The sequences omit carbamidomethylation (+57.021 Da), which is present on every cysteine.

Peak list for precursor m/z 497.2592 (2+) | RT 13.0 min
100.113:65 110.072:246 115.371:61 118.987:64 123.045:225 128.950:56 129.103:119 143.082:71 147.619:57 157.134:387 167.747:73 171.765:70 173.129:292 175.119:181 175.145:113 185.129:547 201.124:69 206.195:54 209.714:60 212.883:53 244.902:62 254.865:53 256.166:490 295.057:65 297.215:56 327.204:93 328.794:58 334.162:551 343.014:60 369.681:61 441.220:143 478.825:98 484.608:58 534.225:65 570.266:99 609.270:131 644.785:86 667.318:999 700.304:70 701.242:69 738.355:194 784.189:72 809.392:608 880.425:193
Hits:
1. LAAAPEHER, probability 0.99
Monoisotopic mass: 992.5039 Da
Mass error: -0.1 ppm
Bond coverage: 7 of 8
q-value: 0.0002
From protein: Biotin-dependent acetyl-/propionyl-coenzyme A carboxylase beta6 subunit (accD6, P9WQH5)
Position in protein: 406-414
Neutral mass: 992.504 Da
Order not fixed by the main ion series: H7-E8
Peak labels: 110.072 [imm. H]; 143.082 [int(AA)]; 157.134 [a(2)]; 175.119 [y(1)]; 185.129 [b(2)]; 256.166 [b(3)]; 327.204 [b(4)]; 334.162 [y(5)++]; 369.681 [y(6)++]; 441.220 [y(3)]; 570.266 [y(4)]; 667.318 [y(5)]; 738.355 [y(6)]; 809.392 [y(7)]; 880.425 [y(8)]

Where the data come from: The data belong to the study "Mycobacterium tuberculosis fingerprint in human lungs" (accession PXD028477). Species in the dataset: Homo sapiens and Mycobacterium tuberculosis H37Rv. Conditions of this sample: material: exhaled breath condensate; extract: total protein, trypsin digest. Digestion: trypsin. The instrument was Q Exactive HF-X.